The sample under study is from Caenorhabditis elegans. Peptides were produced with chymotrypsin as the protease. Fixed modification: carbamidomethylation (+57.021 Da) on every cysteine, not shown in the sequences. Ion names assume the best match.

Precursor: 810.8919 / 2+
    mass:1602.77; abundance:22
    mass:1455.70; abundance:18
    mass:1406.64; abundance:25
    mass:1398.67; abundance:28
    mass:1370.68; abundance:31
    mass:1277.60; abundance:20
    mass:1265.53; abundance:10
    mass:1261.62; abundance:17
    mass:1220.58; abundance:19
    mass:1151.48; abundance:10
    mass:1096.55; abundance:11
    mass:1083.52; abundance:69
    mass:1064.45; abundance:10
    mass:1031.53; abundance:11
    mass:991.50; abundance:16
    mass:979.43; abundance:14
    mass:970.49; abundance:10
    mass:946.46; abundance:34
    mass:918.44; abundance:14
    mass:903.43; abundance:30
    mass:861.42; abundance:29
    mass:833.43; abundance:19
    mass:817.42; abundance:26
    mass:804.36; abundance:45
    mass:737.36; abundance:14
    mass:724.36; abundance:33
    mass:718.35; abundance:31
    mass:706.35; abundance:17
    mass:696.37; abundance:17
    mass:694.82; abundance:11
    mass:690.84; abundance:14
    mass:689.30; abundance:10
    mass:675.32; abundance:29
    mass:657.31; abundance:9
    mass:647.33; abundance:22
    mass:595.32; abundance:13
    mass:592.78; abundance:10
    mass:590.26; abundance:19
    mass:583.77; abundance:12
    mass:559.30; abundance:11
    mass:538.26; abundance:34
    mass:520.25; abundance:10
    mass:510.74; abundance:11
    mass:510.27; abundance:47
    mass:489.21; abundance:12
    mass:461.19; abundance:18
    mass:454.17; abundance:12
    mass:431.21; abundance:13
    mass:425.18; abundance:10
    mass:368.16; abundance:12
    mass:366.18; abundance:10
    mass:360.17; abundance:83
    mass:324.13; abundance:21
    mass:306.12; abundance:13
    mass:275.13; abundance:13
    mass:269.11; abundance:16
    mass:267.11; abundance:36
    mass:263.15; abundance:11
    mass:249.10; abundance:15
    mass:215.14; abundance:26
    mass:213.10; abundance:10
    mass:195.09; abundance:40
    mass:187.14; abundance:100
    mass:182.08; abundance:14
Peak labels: 187.14 a2, 195.09 internal GH, 215.14 b2, 249.10 internal HE-H2O, 267.11 internal HE, 275.13 internal HH, 306.12 internal EGH-H2O, 324.13 internal EGH, 360.17 y3, 366.18 internal HEV, 368.16 internal TEH, 425.18 internal TEHG, 461.19 internal EGHH, 489.21 y4, 510.27 a5, 520.25 b5-H2O, 538.26 b5, 590.26 y5, 647.33 a6, 657.31 b6-H2O, 675.32 b6, 690.84 b12-H2O 2+, 694.82 y12-H2O 2+, 718.35 y6, 804.36 b7, 817.42 y7, 903.43 b8, 946.46 y8, 1031.53 b9, 1083.52 y9, 1220.58 y10, 1261.62 b11, 1277.60 y11, 1370.68 a12, 1398.67 b12, 1406.64 y12, 1455.70 b13
Sequence: TIEGHHEVKTEHGF, 99%
PTMs: none
Molecular formula: C71H105N21O23
Calculated mass: 1619.7692 Da
Precursor error: +0.0 ppm
Share of listed intensity explained: 72%
Bond coverage: 12 of 13
Protein match: Stress-induced protein 1 (sip-1, Q20363)
Residues: 77-90
Neutral mass: 1619.769 Da